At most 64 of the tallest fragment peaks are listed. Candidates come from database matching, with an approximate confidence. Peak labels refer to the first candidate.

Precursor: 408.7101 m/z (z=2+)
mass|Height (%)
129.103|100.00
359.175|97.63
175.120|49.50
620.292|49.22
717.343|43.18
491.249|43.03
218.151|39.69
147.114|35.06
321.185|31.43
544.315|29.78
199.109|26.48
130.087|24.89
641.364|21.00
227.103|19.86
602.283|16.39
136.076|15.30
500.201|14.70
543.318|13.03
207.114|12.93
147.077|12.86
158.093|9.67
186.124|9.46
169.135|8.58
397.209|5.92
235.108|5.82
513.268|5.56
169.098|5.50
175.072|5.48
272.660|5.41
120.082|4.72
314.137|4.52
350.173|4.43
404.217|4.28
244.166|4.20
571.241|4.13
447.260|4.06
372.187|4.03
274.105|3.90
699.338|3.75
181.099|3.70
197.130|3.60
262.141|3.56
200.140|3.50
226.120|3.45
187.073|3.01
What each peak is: y1 (147.11), y2 (218.15), y4 (404.22), y5 (491.25), y6 (620.29), y7 (717.34), y7 2+ (359.18), b2 (197.13), y1-H2O (129.10), y1-NH3 (130.09), y2-H2O (200.14), y6-H2O (602.28), y7-H2O (699.34), y7-H2O 2+ (350.17), a2 (169.14), int. GE (187.07), int. PE-CO (199.11), int. PE (227.10), int. ESG (274.11), int. PES (314.14), int. PESGE (500.20), int. PESGEA (571.24)
First choice: VPESGEAK [high, 99%]
Calculated monoisotopic mass: 815.4025 Da
Matched intensity: 68%
Backbone bonds with an ion: 6 of 7
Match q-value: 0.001
Neutral mass: 815.406 Da
Order not fixed by the main ion series: G5-E6

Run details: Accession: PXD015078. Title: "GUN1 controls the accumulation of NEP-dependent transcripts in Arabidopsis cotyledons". Organism(s): Arabidopsis thaliana. Recorded for this sample: strain: Col-0; genotype: wild type; material: seedlings (cotyledons); treatment: none (no lincomycin); time: 6 days after sowing; extract: soluble protein fraction. For digestion, trypsin was used. The peptides were measured on Q Exactive.